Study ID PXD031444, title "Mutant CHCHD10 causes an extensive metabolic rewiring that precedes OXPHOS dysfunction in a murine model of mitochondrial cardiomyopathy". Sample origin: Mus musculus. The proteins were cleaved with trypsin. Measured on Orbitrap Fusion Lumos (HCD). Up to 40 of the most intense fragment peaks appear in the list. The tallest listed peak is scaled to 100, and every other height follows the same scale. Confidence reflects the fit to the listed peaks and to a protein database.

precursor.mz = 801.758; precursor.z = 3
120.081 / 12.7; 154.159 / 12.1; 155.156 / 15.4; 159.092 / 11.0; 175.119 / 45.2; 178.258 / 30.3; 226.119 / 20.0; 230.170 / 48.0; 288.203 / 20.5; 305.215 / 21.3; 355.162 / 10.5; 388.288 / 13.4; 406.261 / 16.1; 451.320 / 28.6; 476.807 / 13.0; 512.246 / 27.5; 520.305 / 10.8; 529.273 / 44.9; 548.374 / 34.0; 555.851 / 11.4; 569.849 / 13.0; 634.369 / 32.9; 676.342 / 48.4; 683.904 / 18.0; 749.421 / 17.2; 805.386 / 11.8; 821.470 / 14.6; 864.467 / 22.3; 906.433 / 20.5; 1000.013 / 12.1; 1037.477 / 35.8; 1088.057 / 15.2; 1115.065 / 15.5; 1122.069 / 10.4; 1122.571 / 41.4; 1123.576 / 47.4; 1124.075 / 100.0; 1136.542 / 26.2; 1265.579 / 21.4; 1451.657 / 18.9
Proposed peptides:
1) (+304.21)-TNK(+304.21)WEVMTEFPQER [99%]
Theoretical neutral mass: 2402.2550 Da | Intensity explained: 52% | From protein: Kelch-like protein 41 (Klhl41, A2AUC9) | Observed mass: 2402.252 Da
Labelled peaks:
120.081 / 12.7 = imm F; 154.159 / 12.1 = ?; 155.156 / 15.4 = ?; 159.092 / 11.0 = imm W; 175.119 / 45.2 = y1; 178.258 / 30.3 = ?; 226.119 / 20.0 = internal PQ; 230.170 / 48.0 = ?; 288.203 / 20.5 = ?; 305.215 / 21.3 = cleaved tag; 355.162 / 10.5 = internal PQE; 388.288 / 13.4 = ?; 406.261 / 16.1 = b1; 451.320 / 28.6 = ?; 476.807 / 13.0 = b3^2+; 512.246 / 27.5 = y4-NH3; 520.305 / 10.8 = b2; 529.273 / 44.9 = y4; 548.374 / 34.0 = ?; 555.851 / 11.4 = ?; 569.849 / 13.0 = b4^2+; 634.369 / 32.9 = b5^2+; 676.342 / 48.4 = y5; 683.904 / 18.0 = b6^2+; 749.421 / 17.2 = b7^2+; 805.386 / 11.8 = y6; 821.470 / 14.6 = ?; 864.467 / 22.3 = b9^2+; 906.433 / 20.5 = y7; 1000.013 / 12.1 = ?; 1037.477 / 35.8 = y8; 1088.057 / 15.2 = ?; 1115.065 / 15.5 = ?; 1122.069 / 10.4 = ?; 1122.571 / 41.4 = ?; 1123.576 / 47.4 = ?; 1124.075 / 100.0 = ?; 1136.542 / 26.2 = y9; 1265.579 / 21.4 = y10; 1451.657 / 18.9 = y11